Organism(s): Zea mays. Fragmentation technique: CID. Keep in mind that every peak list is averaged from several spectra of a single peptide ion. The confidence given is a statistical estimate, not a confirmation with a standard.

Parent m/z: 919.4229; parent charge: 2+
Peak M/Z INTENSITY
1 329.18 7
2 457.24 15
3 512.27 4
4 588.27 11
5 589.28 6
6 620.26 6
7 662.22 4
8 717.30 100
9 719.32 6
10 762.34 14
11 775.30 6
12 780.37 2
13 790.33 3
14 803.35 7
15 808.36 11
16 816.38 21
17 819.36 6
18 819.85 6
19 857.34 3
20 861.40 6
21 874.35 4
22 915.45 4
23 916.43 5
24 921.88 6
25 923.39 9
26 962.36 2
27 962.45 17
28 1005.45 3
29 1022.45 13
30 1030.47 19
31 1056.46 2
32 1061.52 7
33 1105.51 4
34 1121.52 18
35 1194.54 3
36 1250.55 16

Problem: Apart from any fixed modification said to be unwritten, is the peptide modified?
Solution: Negative.

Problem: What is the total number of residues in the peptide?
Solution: It contains 17 residues.

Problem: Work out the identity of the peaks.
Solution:
y7+	717.30
y8+	816.38
y10+	1030.47
b10+	1121.52
y12+	1250.55
b4+	457.24
b9+	1022.45
b5+	588.27
b7+	808.36
b8+	923.39
b3+	329.18
y15++ iso1	819.85
y6+	620.26
y15++	819.36
b5+ iso1	589.28
y9+	915.45
b7-H2O+	790.33
a7+	780.37

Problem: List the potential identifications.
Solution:
1. SLQQMGYDVVPSDDAGR, firm

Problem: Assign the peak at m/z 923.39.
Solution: The identity of the m/z 923.39 peak is b8+: the first 8 residues (SLQQMGYD), charge 1+.

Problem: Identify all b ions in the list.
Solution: b3, b4, b5, b7, b8, b9 and b10.